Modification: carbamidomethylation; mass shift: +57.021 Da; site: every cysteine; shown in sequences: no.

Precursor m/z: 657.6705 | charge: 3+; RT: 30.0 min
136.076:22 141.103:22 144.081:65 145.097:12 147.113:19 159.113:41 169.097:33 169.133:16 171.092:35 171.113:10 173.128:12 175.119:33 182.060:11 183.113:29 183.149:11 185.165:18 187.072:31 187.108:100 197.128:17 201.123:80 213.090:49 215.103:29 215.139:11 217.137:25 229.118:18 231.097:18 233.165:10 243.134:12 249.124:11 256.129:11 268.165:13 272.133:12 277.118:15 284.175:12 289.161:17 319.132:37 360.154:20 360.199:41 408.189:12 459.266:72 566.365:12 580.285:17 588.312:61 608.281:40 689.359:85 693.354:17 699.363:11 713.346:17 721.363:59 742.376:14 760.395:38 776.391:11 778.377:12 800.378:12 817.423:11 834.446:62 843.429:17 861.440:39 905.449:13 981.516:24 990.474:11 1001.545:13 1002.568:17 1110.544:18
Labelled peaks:
mz,ion
171.11,internal VA
175.12,y1
201.12,a2
229.12,b2
231.10,internal ET
249.12,internal FE-28
272.13,y2-17
277.12,internal FE
289.16,y2
360.20,y3
459.27,y4
580.29,a5
588.31,y5
608.28,b5
689.36,y6
721.36,b6
742.38,y7-18
760.40,y7
817.42,b7-17
834.45,b7
843.43,y8-18
861.44,y8
981.52,b8
990.47,y9
Potential peptides: {"DLQNHLLFETATEVANR": "confident, 99%"}
Formula: C85H135N25O29; Theoretical neutral mass: 1969.9858 Da; Error: +2.0 ppm; Intensity explained: 48%; Cleavages seen: 13 of 16; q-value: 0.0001; Source protein: Glycogen [starch] synthase isoform 2 (GSY2, P27472); Location: 4-20; Precursor neutral mass: 1969.990 Da; Residues the ladder does not order: D1-L2, Q3-H5

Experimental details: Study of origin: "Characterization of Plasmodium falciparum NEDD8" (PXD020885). Sample: Saccharomyces cerevisiae. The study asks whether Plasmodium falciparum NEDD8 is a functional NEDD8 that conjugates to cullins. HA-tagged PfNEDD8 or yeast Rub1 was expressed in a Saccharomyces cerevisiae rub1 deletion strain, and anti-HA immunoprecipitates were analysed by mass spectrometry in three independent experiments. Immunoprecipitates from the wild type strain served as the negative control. Protein digestion was performed with trypsin. The instrument was Q Exactive HF, and the fragmentation method was HCD.